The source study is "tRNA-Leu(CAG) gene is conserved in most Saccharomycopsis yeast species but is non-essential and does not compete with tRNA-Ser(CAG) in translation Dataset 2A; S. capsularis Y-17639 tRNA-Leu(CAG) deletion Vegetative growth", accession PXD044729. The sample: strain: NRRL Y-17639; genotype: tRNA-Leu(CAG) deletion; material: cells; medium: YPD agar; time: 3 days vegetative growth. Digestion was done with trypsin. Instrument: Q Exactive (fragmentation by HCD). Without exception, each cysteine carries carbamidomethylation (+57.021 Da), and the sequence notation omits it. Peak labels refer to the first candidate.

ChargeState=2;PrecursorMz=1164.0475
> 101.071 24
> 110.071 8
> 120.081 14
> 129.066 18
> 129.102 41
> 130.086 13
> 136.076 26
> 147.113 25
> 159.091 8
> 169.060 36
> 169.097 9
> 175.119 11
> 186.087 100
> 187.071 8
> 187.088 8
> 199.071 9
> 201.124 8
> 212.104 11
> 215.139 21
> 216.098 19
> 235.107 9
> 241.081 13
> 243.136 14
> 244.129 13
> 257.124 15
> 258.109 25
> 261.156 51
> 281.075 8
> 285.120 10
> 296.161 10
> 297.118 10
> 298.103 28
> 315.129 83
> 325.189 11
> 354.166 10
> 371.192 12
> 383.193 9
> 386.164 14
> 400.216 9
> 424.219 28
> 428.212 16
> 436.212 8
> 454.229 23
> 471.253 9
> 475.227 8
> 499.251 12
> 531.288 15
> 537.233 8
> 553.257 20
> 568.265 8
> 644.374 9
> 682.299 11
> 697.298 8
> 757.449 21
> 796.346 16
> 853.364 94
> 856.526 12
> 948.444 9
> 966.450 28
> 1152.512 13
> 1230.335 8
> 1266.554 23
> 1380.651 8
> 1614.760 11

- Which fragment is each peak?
  101.071	immonium Q
120.081	immonium F
129.102	y1-18
130.086	y1-17
136.076	immonium Y
147.113	y1
159.091	immonium W
169.060	b2-17
186.087	b2
187.088	b2 isotope
215.139	internal EL-28
216.098	internal SQ
235.107	internal SF
243.136	internal EL
244.129	y2-17
258.109	internal QE
261.156	y2
297.118	b3-18
298.103	b3-17
315.129	b3
371.192	internal QEL
400.216	a4
424.219	y3
428.212	b4
471.253	a5
499.251	b5
553.257	y4
568.265	b6-18
682.299	y5
796.346	y6
853.364	y7
948.444	b9
966.450	y8
1152.512	y9
1266.554	y10

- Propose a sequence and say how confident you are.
  - GQELASQSFINWIGNEEYNK	99%

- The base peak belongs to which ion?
  Ion b2 is the peak at m/z 186.087: the first 2 residues (GQ), charge 1+.

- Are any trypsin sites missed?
  Count: 0.

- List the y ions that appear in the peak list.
  y1, y2, y3, y4, y5, y6, y7, y8, y9 and y10.